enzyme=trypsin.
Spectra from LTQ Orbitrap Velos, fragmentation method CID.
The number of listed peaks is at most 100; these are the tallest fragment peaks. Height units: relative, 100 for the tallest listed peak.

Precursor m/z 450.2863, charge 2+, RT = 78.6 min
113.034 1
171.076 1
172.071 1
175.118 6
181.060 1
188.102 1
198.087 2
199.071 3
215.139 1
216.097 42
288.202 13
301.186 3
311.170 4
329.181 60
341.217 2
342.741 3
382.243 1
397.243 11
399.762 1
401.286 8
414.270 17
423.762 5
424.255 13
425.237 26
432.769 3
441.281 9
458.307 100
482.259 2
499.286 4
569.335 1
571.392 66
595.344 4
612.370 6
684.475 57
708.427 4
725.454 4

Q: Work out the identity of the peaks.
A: 458.307 (y4+) | 571.392 (y5+) | 329.181 (b3+) | 684.475 (y6+) | 216.097 (b2+) | 425.237 (b4-NH3+) | 288.202 (y2+) | 424.255 (b4-H2O+) | 441.281 (prec-H2O++) | 401.286 (y3+) | 175.118 (y1+) | 612.370 (b6+) | 725.454 (b7+) | 311.170 (b3-H2O+) | 595.344 (b6-NH3+) | 708.427 (b7-NH3+) | 499.286 (b5+) | 342.741 (y6++) | 199.071 (b2-NH3+) | 301.186 (a3+) | 341.217 (internal NLL) | 482.259 (b5-NH3+) | 198.087 (b2-H2O+) | 399.762 (y7++) | 188.102 (a2+)

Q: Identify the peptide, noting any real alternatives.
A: TNLLGLIR
Probability correct: 0.99
Lower-ranked matches: none

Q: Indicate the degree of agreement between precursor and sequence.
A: Calculated m/z: 450.2873; error: -2.2 ppm.

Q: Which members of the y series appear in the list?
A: y1, y2, y3, y4, y5, y6 and y7.

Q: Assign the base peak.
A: m/z 458.307 is labelled y4+, which refers to the last 4 residues (GLIR), charge 1+.